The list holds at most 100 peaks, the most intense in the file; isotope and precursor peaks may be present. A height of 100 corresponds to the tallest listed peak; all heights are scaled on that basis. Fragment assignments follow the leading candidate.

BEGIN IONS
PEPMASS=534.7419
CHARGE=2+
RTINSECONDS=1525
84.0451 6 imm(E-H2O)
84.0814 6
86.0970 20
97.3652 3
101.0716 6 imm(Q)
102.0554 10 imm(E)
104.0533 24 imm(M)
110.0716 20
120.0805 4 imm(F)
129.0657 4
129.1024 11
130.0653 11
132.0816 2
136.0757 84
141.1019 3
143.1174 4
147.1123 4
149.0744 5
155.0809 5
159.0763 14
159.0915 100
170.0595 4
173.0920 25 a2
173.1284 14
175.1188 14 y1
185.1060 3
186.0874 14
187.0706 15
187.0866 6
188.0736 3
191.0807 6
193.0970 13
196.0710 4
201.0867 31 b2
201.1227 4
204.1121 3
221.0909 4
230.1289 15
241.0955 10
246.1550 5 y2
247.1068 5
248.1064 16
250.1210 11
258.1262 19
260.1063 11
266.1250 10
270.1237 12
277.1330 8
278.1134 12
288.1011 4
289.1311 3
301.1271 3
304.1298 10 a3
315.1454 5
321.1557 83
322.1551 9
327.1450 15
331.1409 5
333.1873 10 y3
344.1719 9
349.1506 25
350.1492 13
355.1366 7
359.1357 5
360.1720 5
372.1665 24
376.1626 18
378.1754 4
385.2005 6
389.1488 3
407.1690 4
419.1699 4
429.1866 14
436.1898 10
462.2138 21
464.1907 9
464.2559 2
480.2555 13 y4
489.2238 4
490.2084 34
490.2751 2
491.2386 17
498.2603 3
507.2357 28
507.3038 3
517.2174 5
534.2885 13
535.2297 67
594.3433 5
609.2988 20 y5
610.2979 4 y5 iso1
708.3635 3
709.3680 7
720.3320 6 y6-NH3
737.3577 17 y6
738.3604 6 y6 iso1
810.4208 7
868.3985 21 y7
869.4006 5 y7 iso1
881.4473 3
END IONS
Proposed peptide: AEMQEFSAR, very high
Monoisotopic mass: 1067.4706 Da
Share of listed intensity explained: 19%
Bond coverage: 7 of 8
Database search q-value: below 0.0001
Protein match: Putative peptidyl-prolyl cis-trans isomerase (Pden_2133, A1B3Y1)
Position in protein: 55-63
Taxon: Paracoccus denitrificans
Measured neutral mass: 1067.469 Da
Stretches of unproven order: A1-E2

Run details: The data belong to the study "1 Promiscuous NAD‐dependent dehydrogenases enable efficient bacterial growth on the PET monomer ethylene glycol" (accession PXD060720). Taxon: Paracoccus denitrificans SD1. Recorded for this sample: material: cells. Protein cleavage by trypsin. The instrument in this experiment was Orbitrap Exploris 480; ions were fragmented by HCD.